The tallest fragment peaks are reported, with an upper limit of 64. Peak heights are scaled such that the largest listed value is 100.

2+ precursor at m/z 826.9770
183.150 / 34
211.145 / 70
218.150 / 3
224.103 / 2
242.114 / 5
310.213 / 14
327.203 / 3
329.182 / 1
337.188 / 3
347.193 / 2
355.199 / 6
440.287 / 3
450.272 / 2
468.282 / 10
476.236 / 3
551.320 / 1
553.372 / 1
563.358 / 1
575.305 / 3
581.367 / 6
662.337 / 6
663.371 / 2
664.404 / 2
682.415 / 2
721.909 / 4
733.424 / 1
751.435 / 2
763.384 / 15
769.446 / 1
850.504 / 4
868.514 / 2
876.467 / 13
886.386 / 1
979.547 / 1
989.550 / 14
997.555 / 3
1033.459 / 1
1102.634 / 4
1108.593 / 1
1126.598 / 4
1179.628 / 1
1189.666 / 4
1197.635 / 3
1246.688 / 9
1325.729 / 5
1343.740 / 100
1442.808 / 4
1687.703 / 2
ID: PLVPGSLLITSVEEAK
Match probability: 99%
Modifications: none | Theoretical neutral mass: 1651.9396 Da | Matched intensity: 89% | Bond coverage: 13 of 15 | Source protein: Urea amidolyase (DUR1,2, P32528) | Protein positions: 760-775 | Organism: Saccharomyces cerevisiae | Precursor neutral mass: 1651.939 Da | Cleavage: one end was not made by the enzyme
Ions assigned: 1343.740 y13; 211.145 b2; 183.150 a2; 763.384 y7; 310.213 b3; 989.550 y9; 876.467 y8; 468.282 PGSLL internal; 1246.688 y12; 581.367 PGSLLI internal; 662.337 y6; 355.199 PGSL internal; 242.114 PGS internal; 1325.729 y13-18; 1102.634 y10; 721.909 y14^2; 1442.808 y14; 1189.666 y11; 218.150 y2; 476.236 y4; 575.305 y5; 664.404 b7; 224.103 PGS-18 internal; 347.193 y3; 663.371 y13-18^2; 769.446 y15-18^2; 329.182 y3-18; 551.320 b6

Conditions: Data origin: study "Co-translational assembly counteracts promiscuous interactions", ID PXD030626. The sample comes from Saccharomyces cerevisiae. Sample conditions: material: affinity pull-down eluate. Proteolytic enzyme: trypsin. Note that the instrument was Orbitrap Fusion Lumos. Peaks come from MaxQuant's processed lists, in which most multiply charged fragments are given as 1+.